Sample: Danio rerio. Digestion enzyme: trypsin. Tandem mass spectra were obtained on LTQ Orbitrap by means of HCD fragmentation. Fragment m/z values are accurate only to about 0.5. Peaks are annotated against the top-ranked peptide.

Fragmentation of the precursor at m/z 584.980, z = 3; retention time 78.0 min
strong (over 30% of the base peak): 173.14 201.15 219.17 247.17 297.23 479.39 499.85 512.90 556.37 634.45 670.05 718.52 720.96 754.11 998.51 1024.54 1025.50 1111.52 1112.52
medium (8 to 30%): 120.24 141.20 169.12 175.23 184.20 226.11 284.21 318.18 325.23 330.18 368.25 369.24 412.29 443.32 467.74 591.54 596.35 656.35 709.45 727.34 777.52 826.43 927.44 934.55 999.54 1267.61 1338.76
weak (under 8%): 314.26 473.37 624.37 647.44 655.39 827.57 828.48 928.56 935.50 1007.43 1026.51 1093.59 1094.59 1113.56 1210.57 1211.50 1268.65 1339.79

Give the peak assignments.
175.23 [y1], 369.24 [y2], 596.35 [y4], 727.34 [y5], 1024.54 [y8], 512.90 [y8 2+], 1111.52 [y9], 556.37 [y9 2+], 1210.57 [y10], 1267.61 [y11], 634.45 [y11 2+], 1338.76 [y12], 670.05 [y12 2+], 718.52 [y13 2+], 479.39 [y13 3+], 754.11 [y14 2+], 247.17 [b2], 318.18 [b3], 1007.43 [y8-NH3], 1093.59 [y9-H2O], 1094.59 [y9-NH3], 624.37 [b7-H2O], 219.17 [a2], 709.45 [y13-H2O 2+ or y5-H2O], 826.43 [y6 or b9], 927.44 [y7 or b10], 120.24 [F immonium], 1025.50 [y8 isotope], 1112.52 [y9 isotope], 1211.50 [y10 isotope], 1268.65 [y11 isotope], 1339.79 [y12 isotope]

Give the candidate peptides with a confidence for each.
#1 VFAPAGVSPTVMNLH(+57.02)R	90%

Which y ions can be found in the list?
y1, y2, y4, y5, y8, y9, y10, y11, y12, y13 and y14.

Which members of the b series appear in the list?
b2 and b3.

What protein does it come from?
Vitellogenin 6 precursor (vtg6, A0A8M1NG90), residues 130 to 145 (not unique: other genes encoding it, 3).